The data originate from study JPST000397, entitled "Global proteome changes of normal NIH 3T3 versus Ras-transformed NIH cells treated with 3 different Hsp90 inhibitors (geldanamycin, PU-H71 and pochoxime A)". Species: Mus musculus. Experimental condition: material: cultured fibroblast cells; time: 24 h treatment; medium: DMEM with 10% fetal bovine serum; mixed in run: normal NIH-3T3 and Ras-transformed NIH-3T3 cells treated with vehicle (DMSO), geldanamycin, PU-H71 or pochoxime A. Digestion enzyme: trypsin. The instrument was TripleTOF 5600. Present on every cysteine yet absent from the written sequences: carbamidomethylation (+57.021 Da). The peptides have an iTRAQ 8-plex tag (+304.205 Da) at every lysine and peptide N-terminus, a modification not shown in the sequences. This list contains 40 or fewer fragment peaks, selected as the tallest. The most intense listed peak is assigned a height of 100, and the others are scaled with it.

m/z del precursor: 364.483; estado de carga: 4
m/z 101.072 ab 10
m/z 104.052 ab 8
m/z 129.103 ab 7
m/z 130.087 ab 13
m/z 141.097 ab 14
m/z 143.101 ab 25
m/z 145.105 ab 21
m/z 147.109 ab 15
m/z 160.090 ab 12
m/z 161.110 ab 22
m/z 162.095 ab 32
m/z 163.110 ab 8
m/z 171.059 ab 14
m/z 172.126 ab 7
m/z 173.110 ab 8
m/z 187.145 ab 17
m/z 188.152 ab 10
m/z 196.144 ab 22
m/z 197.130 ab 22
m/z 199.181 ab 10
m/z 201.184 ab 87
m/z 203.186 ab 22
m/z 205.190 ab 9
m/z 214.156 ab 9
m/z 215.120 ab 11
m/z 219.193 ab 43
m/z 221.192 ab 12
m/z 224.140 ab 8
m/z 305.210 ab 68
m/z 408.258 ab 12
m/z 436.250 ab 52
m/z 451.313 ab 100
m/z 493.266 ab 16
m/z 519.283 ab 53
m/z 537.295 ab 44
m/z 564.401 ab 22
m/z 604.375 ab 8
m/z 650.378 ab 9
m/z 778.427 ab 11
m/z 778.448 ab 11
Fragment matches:
- y1, 451.313
- cleaved tag, 305.210
- b2-18, 519.283
- b1, 436.250
- b2, 537.295
- y2, 564.401
- a1, 408.258
- b4, 778.448
- immonium Q, 101.072
- b3, 650.378
- immonium M, 104.052
ID: MTLQLIK
Match probability: 0.99
PTMs: only the fixed ones | Backbone bonds with an ion: 6 of 6 | Precursor neutral mass: 1453.903 Da | Order not shown by the fragments: none